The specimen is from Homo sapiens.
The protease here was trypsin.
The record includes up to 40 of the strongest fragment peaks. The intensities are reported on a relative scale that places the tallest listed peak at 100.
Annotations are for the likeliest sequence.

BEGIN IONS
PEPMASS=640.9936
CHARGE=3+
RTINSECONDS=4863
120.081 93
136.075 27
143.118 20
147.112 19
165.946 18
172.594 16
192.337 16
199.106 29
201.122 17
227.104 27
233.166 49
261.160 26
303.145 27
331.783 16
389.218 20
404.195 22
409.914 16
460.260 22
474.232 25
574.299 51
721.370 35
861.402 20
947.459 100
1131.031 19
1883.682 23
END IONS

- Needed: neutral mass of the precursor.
  The expression (m/z − 1.00728) × 3 evaluates to 1919.959 Da.

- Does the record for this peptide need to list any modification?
  No, there is none to report.

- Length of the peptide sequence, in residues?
  The peptide has 16 residues.

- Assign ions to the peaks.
  F immonium = 120.08; internal PE-CO = 199.11; internal SL = 201.12; internal PE = 227.10; a2 = 233.17; b2 = 261.16; y2 = 303.15; b3 = 389.22; y3 = 404.20; b4 = 460.26; y8 2+ = 474.23; y5 = 574.30; y6 = 721.37; y8 = 947.46

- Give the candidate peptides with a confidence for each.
  FIQAWQSLPEFGITHF
Confidence in the match: 99%

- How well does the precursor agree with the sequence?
  +1.0 ppm, based on a calculated m/z of 640.9929.

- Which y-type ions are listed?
  y2, y3, y5, y6 and y8.

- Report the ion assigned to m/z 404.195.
  The peak at m/z 404.195 is the ion y3, which here means the last 3 residues (THF), charge 1+.

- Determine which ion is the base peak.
  Identity of m/z 947.459: y8 - the last 8 residues (PEFGITHF), charge 1+.